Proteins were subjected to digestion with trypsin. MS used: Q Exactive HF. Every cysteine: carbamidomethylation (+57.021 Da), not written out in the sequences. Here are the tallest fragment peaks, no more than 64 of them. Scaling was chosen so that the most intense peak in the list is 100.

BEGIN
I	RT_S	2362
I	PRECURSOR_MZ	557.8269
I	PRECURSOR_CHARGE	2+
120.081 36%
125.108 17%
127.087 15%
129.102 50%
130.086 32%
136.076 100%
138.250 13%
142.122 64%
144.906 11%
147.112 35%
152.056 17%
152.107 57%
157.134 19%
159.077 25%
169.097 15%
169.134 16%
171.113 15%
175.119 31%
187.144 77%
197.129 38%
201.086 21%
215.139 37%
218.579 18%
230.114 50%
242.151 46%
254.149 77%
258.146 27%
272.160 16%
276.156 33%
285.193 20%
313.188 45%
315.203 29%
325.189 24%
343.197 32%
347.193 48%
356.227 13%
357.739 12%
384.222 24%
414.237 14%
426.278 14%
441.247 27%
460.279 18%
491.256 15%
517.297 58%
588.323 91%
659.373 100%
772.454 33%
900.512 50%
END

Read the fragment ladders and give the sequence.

Converting the precursor at m/z 557.8269 (2+) to neutral mass gives 1113.639 Da.

Stepping through the y ions from the C-terminus, beginning from water plus a proton (19.018):
y1 147.112: +128.094 = K
y2 276.156: +129.044 = E
y3 347.193: +71.037 = A
y4 460.279: +113.086 = L/I
y5 517.297: +57.018 = G
y7 659.373: +142.076 = perhaps A + A
y8 772.454: +113.081 = L/I
y 900.512: +128.058 = a gap that fits Q, or A + G (order open)
End of the y ladder to MH+: 214.13 = a gap that fits L/I + T (order open)

Start at 1.007 (a proton) and follow the b series from the N-terminus:
b2 215.139: +214.132 = a gap that fits L/I + T (order open)
b3 272.160: +57.021 = G
b4 343.197: +71.037 = A

These singly charged ions give only part of the sequence: {214.132}GAL{142.076}GLAEK. Any L could be I.

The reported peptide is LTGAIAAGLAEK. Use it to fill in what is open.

LT weighs 214.132, for the gap of 214.132.
AA weighs 142.074, for the gap of 142.076.
The whole peptide comes to 1113.639 Da, against 1113.639 measured.

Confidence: firm, 99%
Peaks accounted for: 129.102 -> y1-18, 130.086 -> y1-17, 147.112 -> y1, 159.077 -> int. TG, 171.113 -> int. GL, 187.144 -> a2, 197.129 -> b2-18, 201.086 -> int. AE, 215.139 -> b2, 230.114 -> int. TGA, 242.151 -> int. GAI, 254.149 -> b3-18, 258.146 -> y2-18, 272.160 -> b3, 276.156 -> y2, 313.188 -> int. GAIA, 315.203 -> a4, 325.189 -> b4-18, 343.197 -> b4, 347.193 -> y3, 460.279 -> y4, 517.297 -> y5, 659.373 -> y7, 772.454 -> y8, 900.512 -> y10